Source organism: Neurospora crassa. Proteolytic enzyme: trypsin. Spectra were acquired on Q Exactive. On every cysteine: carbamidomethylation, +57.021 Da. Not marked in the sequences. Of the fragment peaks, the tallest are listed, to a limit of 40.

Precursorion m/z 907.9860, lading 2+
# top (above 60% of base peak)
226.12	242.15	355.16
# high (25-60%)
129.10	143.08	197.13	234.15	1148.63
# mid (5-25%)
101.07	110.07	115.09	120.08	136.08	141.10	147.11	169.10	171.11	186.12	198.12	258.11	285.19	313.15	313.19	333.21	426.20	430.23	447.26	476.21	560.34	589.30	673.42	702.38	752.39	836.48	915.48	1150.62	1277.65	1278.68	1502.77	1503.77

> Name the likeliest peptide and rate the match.
AAVAPQEPSQYLLNVSK
P(correct): 99%

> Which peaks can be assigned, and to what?
101.07 Imm-Q | 115.09 a2 | 129.10 y1-H2O | 136.08 Imm-Y | 141.10 int AP-CO | 143.08 b2 | 147.11 y1 | 169.10 int AP | 171.11 int AV | 198.12 int PQ-CO | 226.12 int PQ | 234.15 y2 | 242.15 b3 | 258.11 int QE | 285.19 a4 | 313.15 int PSQ | 313.19 b4 | 333.21 y3 | 355.16 int PQE | 426.20 int APQE | 430.23 y4-NH3 | 447.26 y4 | 476.21 int PSQY | 560.34 y5 | 589.30 int PSQYL | 673.42 y6 | 702.38 int PSQYLL | 836.48 y7 | 1148.63 y10 | 1502.77 y13 | 1503.77 y13 13C

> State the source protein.
Cysteine synthase 1 (cys-17, Q7RYW6), residues 18 to 34.

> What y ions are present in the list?
y1, y2, y3, y4, y5, y6, y7, y10 and y13.